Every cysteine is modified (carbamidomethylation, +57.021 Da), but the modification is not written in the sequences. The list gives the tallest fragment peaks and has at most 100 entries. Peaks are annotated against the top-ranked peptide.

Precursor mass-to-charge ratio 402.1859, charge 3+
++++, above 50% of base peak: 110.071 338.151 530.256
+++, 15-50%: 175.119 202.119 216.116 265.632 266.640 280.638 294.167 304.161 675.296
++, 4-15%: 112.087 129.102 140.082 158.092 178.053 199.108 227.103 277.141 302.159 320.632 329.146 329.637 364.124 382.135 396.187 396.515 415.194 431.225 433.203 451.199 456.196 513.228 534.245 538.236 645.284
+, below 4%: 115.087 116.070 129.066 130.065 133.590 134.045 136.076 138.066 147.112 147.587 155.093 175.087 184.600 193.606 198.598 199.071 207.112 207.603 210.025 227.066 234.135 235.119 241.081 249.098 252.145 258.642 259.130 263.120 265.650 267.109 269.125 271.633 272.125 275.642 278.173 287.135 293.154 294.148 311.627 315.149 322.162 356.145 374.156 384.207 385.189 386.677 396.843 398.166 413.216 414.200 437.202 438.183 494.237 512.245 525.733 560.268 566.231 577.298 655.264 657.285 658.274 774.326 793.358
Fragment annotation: 530.256 y4+, 338.151 b5++, 110.071 imm. H, 304.161 y2+, 175.119 y1+, 280.638 b4++, 265.632 y4++, 294.167 b2+, 216.116 b3++, 675.296 b5+, 433.203 y3+, 277.141 b2-NH3+, 329.637 b5-NH3++, 538.236 internal RHED, 431.225 b3+, 534.245 y8++, 513.228 y4-NH3+, 329.146 b5-H2O++, 227.103 internal PE, 396.187 parent-H2O+++, 158.092 y1-NH3+, 112.087 imm. R-NH3, 451.199 b7++, 645.284 y5+, 396.515 parent-NH3+++, 382.135 internal HED, 415.194 y3-H2O+, 199.108 internal PE-CO, 456.196 y7++, 364.124 internal HED-H2O, 207.603 b3-NH3++, 272.125 b4-NH3++, 774.326 y6+, 414.200 b3-NH3+, 287.135 y2-NH3+, 386.677 b6++, 267.109 internal HE, 356.145 internal PEE, 560.268 b4+, 525.733 y8-NH3++, 207.112 b3-H2O++, 271.633 b4-H2O++, 413.216 b3-H2O+, 512.245 y4-H2O+, 657.285 b5-H2O+, 249.098 internal HE-H2O, 658.274 b5-NH3+, 147.587 b2++
First choice: HRHEDPEER
Reliability: 99%
Close rivals: nothing close
Modified residues: none; Formula: C48H73N19O18; Calculated monoisotopic mass: 1203.5381 Da; Precursor mass error: -1.8 ppm; Cleavages seen: 8 of 8; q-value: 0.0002; Species: Glycine max; Stretches of unproven order: none

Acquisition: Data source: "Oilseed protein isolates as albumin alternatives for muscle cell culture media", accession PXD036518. Digestion protease: trypsin. The fragmentation method was HCD, and the measurements were made on Orbitrap Exploris 480.